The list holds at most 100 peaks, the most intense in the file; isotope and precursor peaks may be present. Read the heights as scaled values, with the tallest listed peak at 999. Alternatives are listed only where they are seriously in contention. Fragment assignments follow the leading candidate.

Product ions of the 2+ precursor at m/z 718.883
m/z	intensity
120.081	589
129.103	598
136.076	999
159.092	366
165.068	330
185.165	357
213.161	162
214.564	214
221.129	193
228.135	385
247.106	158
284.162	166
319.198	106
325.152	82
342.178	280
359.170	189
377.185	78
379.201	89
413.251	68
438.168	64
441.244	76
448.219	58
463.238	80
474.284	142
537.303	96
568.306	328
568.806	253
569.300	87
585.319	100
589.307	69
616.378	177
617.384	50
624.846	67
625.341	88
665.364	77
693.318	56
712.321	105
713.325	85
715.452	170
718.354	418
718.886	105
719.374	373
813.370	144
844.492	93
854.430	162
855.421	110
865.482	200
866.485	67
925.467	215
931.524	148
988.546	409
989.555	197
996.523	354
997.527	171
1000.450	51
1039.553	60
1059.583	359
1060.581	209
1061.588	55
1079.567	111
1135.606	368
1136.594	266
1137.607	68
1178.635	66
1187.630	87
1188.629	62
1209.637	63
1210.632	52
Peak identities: 136.076 [imm(Y)]; 129.103 [y1-H2O+]; 228.135 [b2+]; 996.523 [y8+]; 342.178 [b3+]; 865.482 [y7+]; 997.527 [y8+ isotope]; 718.886 [p++]; 537.303 [y4+]; 325.152 [b3-NH3+]; 665.364 [y5+]; 441.244 [b4+]; 413.251 [a4+]; 866.485 [y7+ isotope]; 1209.637 [y10+]; 1210.632 [y10+ isotope]
Ranking:
* LNNVMSLQNLYK (near certain)
Mods: none
Monoisotopic mass: 1435.7493 Da
Explained intensity: 29%
Bonds covered: 6 of 11
Source protein: RNA-binding protein, putative (PF3D7_0716000, Q8IBU0)
Taxon: Plasmodium falciparum
Order not fixed by the main ion series: L1-N2, S6-L7, N9-K12

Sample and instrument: The sample was taken from Plasmodium falciparum 3D7. The sample: strain: 3D7. Protease used: trypsin. Acquisition: HCD on Q Exactive HF-X.